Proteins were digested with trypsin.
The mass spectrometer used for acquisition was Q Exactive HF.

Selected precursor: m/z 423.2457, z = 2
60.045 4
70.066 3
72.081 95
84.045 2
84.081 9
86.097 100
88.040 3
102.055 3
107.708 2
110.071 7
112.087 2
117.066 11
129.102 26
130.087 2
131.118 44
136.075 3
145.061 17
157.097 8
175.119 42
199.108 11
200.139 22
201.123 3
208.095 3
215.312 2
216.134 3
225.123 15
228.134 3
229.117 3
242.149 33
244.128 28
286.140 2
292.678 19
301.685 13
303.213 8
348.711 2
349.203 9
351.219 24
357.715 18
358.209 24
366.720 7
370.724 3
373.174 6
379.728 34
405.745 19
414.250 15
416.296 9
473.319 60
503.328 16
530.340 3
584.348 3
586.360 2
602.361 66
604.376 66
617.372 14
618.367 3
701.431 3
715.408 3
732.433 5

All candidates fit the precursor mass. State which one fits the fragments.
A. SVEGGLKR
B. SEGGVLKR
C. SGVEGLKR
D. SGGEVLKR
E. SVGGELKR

Selected: C, SGVEGLKR. Matched b and y fragment ions: 7 for A, 4 for B, 12 for C, 7 for D and 7 for E.

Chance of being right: 99%
Peak labels: 175.119 y1+, 303.213 y2+, 416.296 y3+, 473.319 y4+, 602.361 y5+, 301.685 y5++, 701.431 y6+, 351.219 y6++, 379.728 y7++, 145.061 b2+, 244.128 b3+, 373.174 b4+, 584.348 y5-H2O+, 292.678 y5-H2O++, 370.724 y7-H2O++, 60.045 a1+, 117.066 a2+, 216.134 a3+, 129.102 GV-CO internal, 157.097 GV internal, 201.123 VE-CO internal, 229.117 VE internal, 286.140 GVE internal, 72.081 immonium V, 84.045 immonium E-H2O, 84.081 immonium K-NH3, 86.097 immonium L/I, 102.055 immonium E, 112.087 immonium R-NH3